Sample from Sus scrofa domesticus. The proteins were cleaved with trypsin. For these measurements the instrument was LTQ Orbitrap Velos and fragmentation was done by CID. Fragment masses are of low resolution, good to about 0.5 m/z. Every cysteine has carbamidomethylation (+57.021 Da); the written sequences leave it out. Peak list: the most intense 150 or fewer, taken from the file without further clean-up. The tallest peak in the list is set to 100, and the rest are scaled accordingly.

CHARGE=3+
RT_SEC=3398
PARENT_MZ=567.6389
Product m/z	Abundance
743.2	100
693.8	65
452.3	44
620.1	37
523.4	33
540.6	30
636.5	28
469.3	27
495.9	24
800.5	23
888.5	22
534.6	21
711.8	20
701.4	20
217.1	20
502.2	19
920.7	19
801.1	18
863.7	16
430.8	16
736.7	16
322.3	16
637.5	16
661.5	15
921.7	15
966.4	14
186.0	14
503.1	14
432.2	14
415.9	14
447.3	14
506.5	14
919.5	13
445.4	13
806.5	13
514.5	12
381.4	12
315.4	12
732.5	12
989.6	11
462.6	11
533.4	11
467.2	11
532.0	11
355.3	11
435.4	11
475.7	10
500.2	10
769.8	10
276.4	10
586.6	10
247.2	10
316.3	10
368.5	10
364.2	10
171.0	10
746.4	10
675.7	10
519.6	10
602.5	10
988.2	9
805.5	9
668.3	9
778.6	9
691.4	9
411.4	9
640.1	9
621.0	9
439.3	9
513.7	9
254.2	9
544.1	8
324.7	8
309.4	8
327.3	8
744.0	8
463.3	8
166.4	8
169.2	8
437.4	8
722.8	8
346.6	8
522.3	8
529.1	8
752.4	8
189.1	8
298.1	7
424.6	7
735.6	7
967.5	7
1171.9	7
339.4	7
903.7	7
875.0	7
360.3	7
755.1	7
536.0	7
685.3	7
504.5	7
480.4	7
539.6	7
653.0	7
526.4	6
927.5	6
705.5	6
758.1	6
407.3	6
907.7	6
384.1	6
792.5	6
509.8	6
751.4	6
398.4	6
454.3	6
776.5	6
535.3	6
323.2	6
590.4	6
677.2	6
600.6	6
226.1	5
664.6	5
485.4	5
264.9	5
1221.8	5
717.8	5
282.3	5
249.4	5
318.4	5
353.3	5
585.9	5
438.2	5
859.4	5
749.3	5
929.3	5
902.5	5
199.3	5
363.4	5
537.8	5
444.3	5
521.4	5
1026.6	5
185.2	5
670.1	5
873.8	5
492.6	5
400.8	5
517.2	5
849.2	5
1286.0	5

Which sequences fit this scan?
TDVM(+15.99)VIYGAVALHAPK
Confidence: very high

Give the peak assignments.
315.4 is y3 | 452.3 is y4 | 636.5 is y6 | 735.6 is y7 | 806.5 is y8 | 863.7 is y9 | 432.2 is y9++ | 1026.6 is y10 | 620.1 is y12++ | 743.2 is y14++ | 495.9 is y14+++ | 800.5 is y15++ | 217.1 is b2 | 966.4 is b9 | 533.4 is b10++ | 189.1 is a2 | 693.8 is y13++ or b13++ | 967.5 is b9 isotope

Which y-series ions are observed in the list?
y3, y4, y6, y7, y8, y9, y10, y12, y14 and y15.

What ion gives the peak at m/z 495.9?
That peak, m/z 495.9, is y14+++: the last 14 residues (VMVIYGAVALHAPK), charge 3+.

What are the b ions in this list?
b2, b9 and b10.